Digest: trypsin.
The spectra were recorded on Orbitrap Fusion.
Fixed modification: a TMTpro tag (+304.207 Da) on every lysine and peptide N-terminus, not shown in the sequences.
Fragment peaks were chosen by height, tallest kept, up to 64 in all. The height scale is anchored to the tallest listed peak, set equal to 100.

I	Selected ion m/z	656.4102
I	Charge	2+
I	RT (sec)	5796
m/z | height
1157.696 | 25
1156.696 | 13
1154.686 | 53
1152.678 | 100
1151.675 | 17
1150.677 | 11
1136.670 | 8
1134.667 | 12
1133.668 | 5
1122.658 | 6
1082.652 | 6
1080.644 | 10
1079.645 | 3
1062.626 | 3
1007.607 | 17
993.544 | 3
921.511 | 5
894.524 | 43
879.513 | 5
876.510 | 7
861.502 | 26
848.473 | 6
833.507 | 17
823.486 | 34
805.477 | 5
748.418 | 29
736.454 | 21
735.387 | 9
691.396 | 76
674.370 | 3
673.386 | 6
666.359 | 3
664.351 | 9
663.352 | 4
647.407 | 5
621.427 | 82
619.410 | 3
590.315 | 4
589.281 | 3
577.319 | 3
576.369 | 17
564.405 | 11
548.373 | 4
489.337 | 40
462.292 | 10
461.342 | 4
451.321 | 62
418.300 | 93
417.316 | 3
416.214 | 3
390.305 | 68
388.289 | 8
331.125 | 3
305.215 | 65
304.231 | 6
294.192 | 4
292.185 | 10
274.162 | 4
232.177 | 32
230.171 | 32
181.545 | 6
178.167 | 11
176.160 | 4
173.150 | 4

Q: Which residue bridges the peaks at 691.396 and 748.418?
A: Subtraction gives 57.022, which matches the residue mass of glycine (G) (57.021).

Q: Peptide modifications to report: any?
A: Modifications to report: none.

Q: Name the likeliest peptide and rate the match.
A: IASDGLK
Probability: 0.99
Lower-ranked matches: -

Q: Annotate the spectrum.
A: whole tag 305.215, internal ASDG 331.125, a1 390.305, b1 418.300, y1 451.321, a2 461.342, b2 489.337, a3 548.373, y2 564.405, b3 576.369, y3 621.427, precursor-H2O^2 647.407, b4-H2O 673.386, b4 691.396, y4 736.454, b5 748.418, y5-H2O 805.477, y5 823.486, a6 833.507, b6 861.502, y6-H2O 876.510, y6 894.524

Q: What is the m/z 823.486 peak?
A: Identity of m/z 823.486: y5 - the last 5 residues (SDGLK), charge 1+.